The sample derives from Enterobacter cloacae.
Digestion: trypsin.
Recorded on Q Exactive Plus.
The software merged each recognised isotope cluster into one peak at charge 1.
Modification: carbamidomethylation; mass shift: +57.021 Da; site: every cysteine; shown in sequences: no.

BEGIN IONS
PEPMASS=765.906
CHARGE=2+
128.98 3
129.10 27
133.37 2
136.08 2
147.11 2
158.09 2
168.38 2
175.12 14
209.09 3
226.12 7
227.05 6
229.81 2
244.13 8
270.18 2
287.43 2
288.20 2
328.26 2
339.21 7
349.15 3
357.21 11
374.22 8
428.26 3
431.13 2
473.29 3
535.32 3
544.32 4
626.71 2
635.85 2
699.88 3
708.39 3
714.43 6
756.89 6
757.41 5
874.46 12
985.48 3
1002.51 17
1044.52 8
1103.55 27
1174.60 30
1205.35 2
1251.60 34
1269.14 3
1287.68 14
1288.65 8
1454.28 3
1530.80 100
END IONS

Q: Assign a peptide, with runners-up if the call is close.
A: DKLATQCGLAVAQR
Match confidence: firm
Alternative assignments: none found

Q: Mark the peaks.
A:
1530.80  precursor
1174.60  y11
1103.55  y10
1002.51  y9
1287.68  y12
175.12  y1
874.46  y8
357.21  b3
244.13  b2
374.22  y3
226.12  b2-H2O
339.21  b3-H2O
714.43  y7
756.89  precursor-H2O^2
544.32  y5
708.39  y13^2
985.48  y9-NH3
428.26  b4
699.88  y13-NH3^2
473.29  y4
158.09  y1-NH3

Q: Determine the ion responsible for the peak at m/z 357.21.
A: That peak, m/z 357.21, is b3: the first 3 residues (DKL), charge 1+.

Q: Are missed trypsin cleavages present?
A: 1 in total, after K2.

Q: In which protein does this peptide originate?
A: Nitrite reductase (NAD(P)H) large subunit (norW_2, A0A144KB95), residues 247 to 260 (not unique: other genes encoding it, 9).

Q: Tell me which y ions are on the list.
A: y1, y3, y4, y5, y7, y8, y9, y10, y11, y12 and y13.